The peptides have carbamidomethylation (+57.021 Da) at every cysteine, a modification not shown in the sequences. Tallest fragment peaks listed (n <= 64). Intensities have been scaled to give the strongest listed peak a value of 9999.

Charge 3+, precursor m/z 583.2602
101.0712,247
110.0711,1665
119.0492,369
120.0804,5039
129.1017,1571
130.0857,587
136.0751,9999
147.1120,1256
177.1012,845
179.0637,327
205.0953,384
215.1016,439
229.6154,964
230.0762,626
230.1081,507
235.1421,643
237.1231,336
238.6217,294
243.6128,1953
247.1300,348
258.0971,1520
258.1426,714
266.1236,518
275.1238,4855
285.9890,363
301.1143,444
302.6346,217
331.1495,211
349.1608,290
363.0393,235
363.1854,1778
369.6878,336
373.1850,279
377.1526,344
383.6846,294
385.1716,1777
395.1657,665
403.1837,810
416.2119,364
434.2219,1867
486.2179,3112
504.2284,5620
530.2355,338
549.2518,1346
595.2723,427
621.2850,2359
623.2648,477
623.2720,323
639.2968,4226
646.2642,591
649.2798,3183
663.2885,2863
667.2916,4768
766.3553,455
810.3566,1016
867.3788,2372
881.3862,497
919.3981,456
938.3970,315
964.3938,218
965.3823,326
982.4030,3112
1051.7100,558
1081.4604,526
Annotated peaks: {"imm Q": 101.07, "imm H": 110.07, "imm F": 120.08, "y1-H2O+": 129.10, "y1-NH3+": 130.09, "imm Y": 136.08, "y1+": 147.11, "int(GF-CO)": 177.10, "int(GF)": 205.10, "int(VN(deam))": 215.10, "int(ND)": 230.08, "b4-H2O++": 243.61, "a2+": 247.13, "y2-H2O+": 258.14, "y5-H2O++": 266.12, "b2+": 275.12, "int(NDA)": 301.11, "y3+": 363.19, "b6++": 383.68, "b3-H2O+": 385.17, "b3+": 403.18, "y4-H2O+": 416.21, "y4+": 434.22, "b4-H2O+": 486.22, "b4+": 504.23, "int(HQTY)": 530.24, "y5+": 549.25, "a5+": 639.30, "y6-NH3+": 646.26, "b5-H2O+": 649.28, "y6+": 663.29, "b5+": 667.29, "b6+": 766.36, "y7+": 810.36, "y8+": 867.38, "b7+": 881.39, "b8+": 938.40, "y9-H2O+": 964.39, "y9-NH3+": 965.38, "y9+": 982.40, "y10+": 1081.46}
Ranking:
* HHQTYVN(deam)GFNDASEK	0.99
Precursor mass error: -0.6 ppm; Explained intensity: 85%; Backbone bonds with an ion: 12 of 14; Protein match: Superoxide dismutase (DASC09_019920, A0AAV5QJ74); Protein positions: 61-75; Precursor neutral mass: 1746.759 Da; Order not shown by the fragments: S13-E14

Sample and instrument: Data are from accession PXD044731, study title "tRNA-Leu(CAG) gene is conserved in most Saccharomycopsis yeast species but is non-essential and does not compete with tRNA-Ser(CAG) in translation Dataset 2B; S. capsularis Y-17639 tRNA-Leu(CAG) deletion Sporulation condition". This one is from Saccharomycopsis capsularis. Recorded for this sample: strain: NRRL Y-17639; genotype: tRNA-Leu(CAG) deletion; material: cells; treatment: sporulation condition; medium: YM agar; time: 24 days at 25 °C. Cleaved with trypsin. Acquisition instrument: Q Exactive. Processing: isotope clusters collapsed and converted to charge 1; other peaks left as measured.